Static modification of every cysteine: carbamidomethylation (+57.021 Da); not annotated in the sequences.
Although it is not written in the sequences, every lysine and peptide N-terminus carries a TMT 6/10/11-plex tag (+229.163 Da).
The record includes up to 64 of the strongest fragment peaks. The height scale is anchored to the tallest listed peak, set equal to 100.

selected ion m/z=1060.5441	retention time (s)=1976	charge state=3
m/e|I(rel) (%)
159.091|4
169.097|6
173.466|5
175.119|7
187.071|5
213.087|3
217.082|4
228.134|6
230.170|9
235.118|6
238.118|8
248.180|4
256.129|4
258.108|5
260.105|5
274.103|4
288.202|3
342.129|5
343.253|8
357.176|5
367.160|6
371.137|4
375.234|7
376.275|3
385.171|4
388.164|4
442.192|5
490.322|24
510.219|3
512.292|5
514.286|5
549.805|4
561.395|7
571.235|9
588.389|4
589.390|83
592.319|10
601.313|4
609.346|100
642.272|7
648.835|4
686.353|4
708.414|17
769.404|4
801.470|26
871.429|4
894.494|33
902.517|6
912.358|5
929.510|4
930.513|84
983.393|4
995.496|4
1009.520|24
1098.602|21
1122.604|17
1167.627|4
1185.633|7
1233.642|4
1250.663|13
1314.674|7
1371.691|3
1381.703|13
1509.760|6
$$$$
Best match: LFVPDEPASEGEAVQMQLDWVPHSLR
Confidence: 90%
Precursor mass error: +4.5 ppm
Bonds covered: 21 of 25
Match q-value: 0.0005
Taxon: Chaetomium thermophilum
Neutral mass: 3178.610 Da
Peak labels: {"W immonium": 159.091, "int(PA)": 169.097, "y1": 175.119, "int(EG)": 187.071, "int(PD)": 213.087, "int(SE)": 217.082, "int(VQ)": 228.134, "cleaved tag": 230.170, "int(PH)": 235.118, "int(PAS-H2O)": 238.118, "int(PAS)": 256.129, "int(GEA)": 258.108, "int(QM)": 260.105, "int(SEG)": 274.103, "y2": 288.202, "int(PDE)": 342.129, "b1": 343.253, "int(QLD)": 357.176, "y3": 375.234, "int(EPAS)": 385.171, "int(QMQ)": 388.164, "int(PASEG)": 442.192, "b2": 490.322, "int(PDEPA)": 510.219, "y4": 512.292, "a3": 561.395, "int(PASEGE)": 571.235, "b3": 589.390, "y5-NH3": 592.319, "y5": 609.346, "y6": 708.414, "b5": 801.470, "y7": 894.494, "a6": 902.517, "b6": 930.513, "y8": 1009.520, "b8": 1098.602, "y9": 1122.604, "b9-H2O": 1167.627, "b9": 1185.633, "y10-NH3": 1233.642, "y10": 1250.663, "b10": 1314.674, "b11": 1371.691, "y11": 1381.703, "y12": 1509.760}

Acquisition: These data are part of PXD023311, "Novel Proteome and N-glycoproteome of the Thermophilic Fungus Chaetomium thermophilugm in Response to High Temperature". Sample from Thermochaetoides thermophila. Sample details: strain: CGMCC 3.17990; material: mycelium; medium: CCM medium; time: 3 days growth; temperature: 30, 50 and 55 °C mixed in one TMT set; fraction: 16. enzyme=trypsin. Spectra were acquired by HCD fragmentation; the instrument was Q Exactive Plus.